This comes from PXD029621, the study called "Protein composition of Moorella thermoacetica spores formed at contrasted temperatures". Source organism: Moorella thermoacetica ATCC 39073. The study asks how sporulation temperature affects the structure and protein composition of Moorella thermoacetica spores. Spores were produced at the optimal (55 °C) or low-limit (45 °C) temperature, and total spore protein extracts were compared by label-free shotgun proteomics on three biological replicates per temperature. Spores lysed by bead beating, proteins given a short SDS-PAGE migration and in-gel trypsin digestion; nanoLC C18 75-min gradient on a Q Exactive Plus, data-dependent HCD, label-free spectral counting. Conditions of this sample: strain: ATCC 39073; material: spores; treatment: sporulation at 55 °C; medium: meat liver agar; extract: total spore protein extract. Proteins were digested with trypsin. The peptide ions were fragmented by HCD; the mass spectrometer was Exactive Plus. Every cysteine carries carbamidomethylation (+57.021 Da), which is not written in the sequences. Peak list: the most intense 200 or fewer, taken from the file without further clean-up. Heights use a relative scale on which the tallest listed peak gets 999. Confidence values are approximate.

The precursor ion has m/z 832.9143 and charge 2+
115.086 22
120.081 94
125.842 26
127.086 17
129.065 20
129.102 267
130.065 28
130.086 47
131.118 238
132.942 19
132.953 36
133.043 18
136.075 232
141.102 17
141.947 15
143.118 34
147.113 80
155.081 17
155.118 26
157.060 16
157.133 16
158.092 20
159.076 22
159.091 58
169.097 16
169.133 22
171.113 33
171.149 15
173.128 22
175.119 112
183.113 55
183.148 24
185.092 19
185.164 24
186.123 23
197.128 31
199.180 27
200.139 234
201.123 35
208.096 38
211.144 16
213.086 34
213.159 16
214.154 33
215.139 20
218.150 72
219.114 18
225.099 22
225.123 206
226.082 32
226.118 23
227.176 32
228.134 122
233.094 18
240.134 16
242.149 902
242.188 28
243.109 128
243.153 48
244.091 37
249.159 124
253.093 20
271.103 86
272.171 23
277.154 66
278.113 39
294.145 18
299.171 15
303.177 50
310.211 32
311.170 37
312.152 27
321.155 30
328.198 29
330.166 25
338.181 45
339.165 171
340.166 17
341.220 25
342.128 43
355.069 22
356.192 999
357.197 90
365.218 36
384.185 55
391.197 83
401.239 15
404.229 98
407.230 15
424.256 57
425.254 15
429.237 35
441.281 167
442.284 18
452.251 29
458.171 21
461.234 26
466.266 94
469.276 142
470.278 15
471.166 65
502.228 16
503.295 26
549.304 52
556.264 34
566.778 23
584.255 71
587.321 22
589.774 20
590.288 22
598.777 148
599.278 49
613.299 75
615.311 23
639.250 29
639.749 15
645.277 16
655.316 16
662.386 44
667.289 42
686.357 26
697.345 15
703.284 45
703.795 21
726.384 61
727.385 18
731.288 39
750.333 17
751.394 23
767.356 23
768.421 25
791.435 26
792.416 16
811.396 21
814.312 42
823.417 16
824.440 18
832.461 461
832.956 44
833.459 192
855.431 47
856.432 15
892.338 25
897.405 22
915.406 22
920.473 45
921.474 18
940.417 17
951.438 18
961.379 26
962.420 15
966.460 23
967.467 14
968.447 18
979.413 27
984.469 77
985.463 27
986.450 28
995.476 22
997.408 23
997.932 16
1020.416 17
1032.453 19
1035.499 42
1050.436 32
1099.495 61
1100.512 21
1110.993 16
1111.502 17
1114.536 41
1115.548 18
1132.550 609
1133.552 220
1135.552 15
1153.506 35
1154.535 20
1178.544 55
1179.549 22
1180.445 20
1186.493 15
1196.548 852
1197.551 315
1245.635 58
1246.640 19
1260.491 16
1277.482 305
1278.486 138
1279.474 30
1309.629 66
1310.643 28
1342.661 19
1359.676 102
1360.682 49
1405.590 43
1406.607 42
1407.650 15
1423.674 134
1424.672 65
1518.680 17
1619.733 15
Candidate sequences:
1. LQNLPDEELM(+15.99)TFAK (confidence 0.99)
PTMs: oxidation on M10; Elemental formula: C73H117N17O25S; Theoretical neutral mass: 1663.8127 Da; Intensity explained: 60%; Cleavages seen: 12 of 13; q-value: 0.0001; Organism: Moorella thermoacetica; Residues whose order the peaks leave open: L1-Q2
Marked peaks: 120.081 immonium F, 129.102 y_1-H2O+, 130.086 y_1-NH3+, 147.113 y_1+, 183.148 internal LP-CO, 185.092 internal PD-CO, 200.139 y_2-H2O+, 201.123 y_2-NH3+, 211.144 internal LP, 213.086 internal PD, 214.154 a_2+, 218.150 y_2+, 219.114 internal FA, 225.123 b_2-NH3+, 228.134 internal NL, 242.149 b_2+, 243.109 internal QN, 243.153 b_2+ isotope, 328.198 a_3+, 338.181 b_3-H2O+, 339.165 b_3-NH3+, 340.166 b_3-NH3+ isotope, 342.128 internal PDE, 356.192 b_3+, 357.197 b_3+ isotope, 365.218 y_3+, 441.281 a_4+, 442.284 a_4+ isotope, 452.251 b_4-NH3+, 466.266 y_4+, 469.276 b_4+, 470.278 b_4+ isotope, 549.304 b_5-NH3+, 566.778 y_10-CH4SO++, 584.255 internal PDEEL, 589.774 y_10-H2O++, 598.777 y_10++, 599.278 y_10++ isotope, 613.299 y_5+, 655.316 y_11++, 662.386 y_6-CH4SO+, 726.384 y_6+, 727.385 y_6+ isotope, 731.288 internal PDEELM(+15.99), 855.431 y_7+, 856.432 y_7+ isotope, 920.473 y_8-CH4SO+, 921.474 y_8-CH4SO+ isotope, 966.460 y_8-H2O+, 967.467 y_8-H2O+ isotope, 984.469 y_8+, 985.463 y_8+ isotope, 1035.499 b_9-NH3+, 1099.495 y_9+, 1132.550 y_10-CH4SO+, 1133.552 y_10-CH4SO+ isotope, 1178.544 y_10-H2O+, 1179.549 y_10-H2O+ isotope, 1196.548 y_10+, 1197.551 y_10+ isotope, 1245.635 y_11-CH4SO+, 1246.640 y_11-CH4SO+ isotope, 1309.629 y_11+, 1310.643 y_11+ isotope, 1359.676 y_12-CH4SO+, 1360.682 y_12-CH4SO+ isotope, 1423.674 y_12+, 1424.672 y_12+ isotope
Looks chimeric with: IYNLNEMTLKPCQSCFYCR (3+, m/z 833.04): 175.119 y_1+, 277.154 b_2+, 391.197 b_3+, 645.277 y_4+, 892.338 y_6+, 1277.482 y_9+